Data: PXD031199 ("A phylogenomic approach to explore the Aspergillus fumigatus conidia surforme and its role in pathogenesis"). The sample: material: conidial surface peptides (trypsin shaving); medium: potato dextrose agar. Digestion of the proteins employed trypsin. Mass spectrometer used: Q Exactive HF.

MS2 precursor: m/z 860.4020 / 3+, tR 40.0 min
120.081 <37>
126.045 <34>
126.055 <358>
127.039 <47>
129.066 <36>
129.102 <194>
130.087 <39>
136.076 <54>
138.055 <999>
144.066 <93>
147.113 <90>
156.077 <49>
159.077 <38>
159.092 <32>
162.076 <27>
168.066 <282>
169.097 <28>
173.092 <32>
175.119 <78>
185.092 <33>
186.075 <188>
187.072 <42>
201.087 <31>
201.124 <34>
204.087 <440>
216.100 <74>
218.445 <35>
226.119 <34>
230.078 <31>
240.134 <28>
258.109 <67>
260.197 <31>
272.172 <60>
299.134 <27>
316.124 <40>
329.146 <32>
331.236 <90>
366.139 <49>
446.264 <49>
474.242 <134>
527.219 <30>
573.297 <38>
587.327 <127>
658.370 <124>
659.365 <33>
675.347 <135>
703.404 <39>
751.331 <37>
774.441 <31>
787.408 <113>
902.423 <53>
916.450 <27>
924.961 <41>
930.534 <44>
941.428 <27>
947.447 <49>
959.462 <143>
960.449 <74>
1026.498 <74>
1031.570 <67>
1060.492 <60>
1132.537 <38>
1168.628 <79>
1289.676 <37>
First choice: DN[Glycan:HexNAc2Hex2]VTNHHTGVAGSLDAIK
P(correct): 90%
Competing matches: nothing close
Mods: an N-glycan of composition HexNAc2Hex2 on N2 | Chemical formula: C105H171N27O48 | Calculated mass: 2578.1770 Da | Bond coverage: 11 of 17 | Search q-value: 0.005 | Observed mass: 2578.184 Da | Residues whose order the peaks leave open: D1-N2, T4-H6, G9-V10, G12-L14
Matched peaks:
- internal-AG, 129.066
- y1-18, 129.102
- y1-17, 130.087
- HexNAc fragment, 138.055
- HexNAc fragment, 144.066
- y1, 147.113
- internal-TG, 159.077
- HexNAc-2H2O, 168.066
- HexNAc-H2O, 186.075
- internal-DA, 187.072
- internal-VT, 201.124
- HexNAc, 204.087
- internal-TN, 216.100
- b2, 230.078
- y2, 260.197
- b3, 329.146
- y3, 331.236
- HexHexNAc, 366.139
- y4, 446.264
- b5-17, 527.219
- y7, 703.404
- b15-17(2+), 751.331
- y8, 774.441
- Y0(2+), 924.961
- y10, 930.534
- Y1(2+), 1026.498
- y11, 1031.570
- y12, 1168.628